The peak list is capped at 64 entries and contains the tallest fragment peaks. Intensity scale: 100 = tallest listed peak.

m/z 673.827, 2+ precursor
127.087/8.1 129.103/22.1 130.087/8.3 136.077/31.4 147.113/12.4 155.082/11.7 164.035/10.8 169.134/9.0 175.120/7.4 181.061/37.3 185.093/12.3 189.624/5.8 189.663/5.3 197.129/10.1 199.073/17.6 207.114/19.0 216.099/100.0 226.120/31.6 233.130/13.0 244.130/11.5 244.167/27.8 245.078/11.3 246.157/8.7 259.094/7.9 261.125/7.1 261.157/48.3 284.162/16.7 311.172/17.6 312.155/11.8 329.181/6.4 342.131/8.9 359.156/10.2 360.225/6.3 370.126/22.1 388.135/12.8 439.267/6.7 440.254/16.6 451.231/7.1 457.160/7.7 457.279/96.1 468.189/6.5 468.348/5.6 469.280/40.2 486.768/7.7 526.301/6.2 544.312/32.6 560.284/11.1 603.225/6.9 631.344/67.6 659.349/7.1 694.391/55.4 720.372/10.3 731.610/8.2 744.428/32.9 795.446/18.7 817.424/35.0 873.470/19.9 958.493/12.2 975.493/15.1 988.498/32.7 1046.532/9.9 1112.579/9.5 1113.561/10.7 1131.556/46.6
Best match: SQE[+14.0157]DEISSPVNK
Reliability: high
Lower-ranked matches: none
Mods: methylation on E3
Chemical formula: C55H91N15O24
Calculated monoisotopic mass: 1345.6361 Da
Share of listed intensity explained: 59%
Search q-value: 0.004
From protein: Telomere-associated protein RIF1 (RIF1, Q5UIP0)
Order not shown by the fragments: S1-Q2
Ion assignments: 216.10 (b2); 457.28 (y4); 631.34 (y6); 261.16 (y2); 1131.56 (y10); 744.43 (y7); 988.50 (y9); 544.31 (y5); 370.13 (internal E[+14.0157]DE-H2O); 129.10 (y1-H2O); 873.47 (y8); 311.17 (internal PVN); 199.07 (b2-NH3); 284.16 (internal SPV); 440.25 (y4-NH3); 388.14 (internal E[+14.0157]DE); 147.11 (y1); 185.09 (internal SP); 244.13 (y2-NH3); 245.08 (internal DE); 359.16 (b3); 197.13 (internal PV); 169.13 (internal PV-CO); 342.13 (b3-NH3); 130.09 (y1-NH3); 259.09 (internal E[+14.0157]D); 457.16 (b4-NH3); 603.23 (b5); 439.27 (y4-H2O); 360.23 (y3); 526.30 (y5-H2O)

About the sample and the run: organism=Homo sapiens. Streptavidin then S-protein tandem affinity purification from NETN lysates; SDS-PAGE, Coomassie bands excised, in-gel trypsin digestion; nano RP-HPLC 5-35% acetonitrile gradient; Q Exactive HF positive mode DDA; Mascot search. Recorded for this sample: strain: HEK293T; material: cells; genotype: SFB tag knock-in at endogenous RIF1 N-terminus; treatment: bait: SFB-RIF1; extract: chromatin fraction, tandem affinity purification. Protease used: trypsin. The measurements used Q Exactive HF as the mass spectrometer and HCD for fragmentation.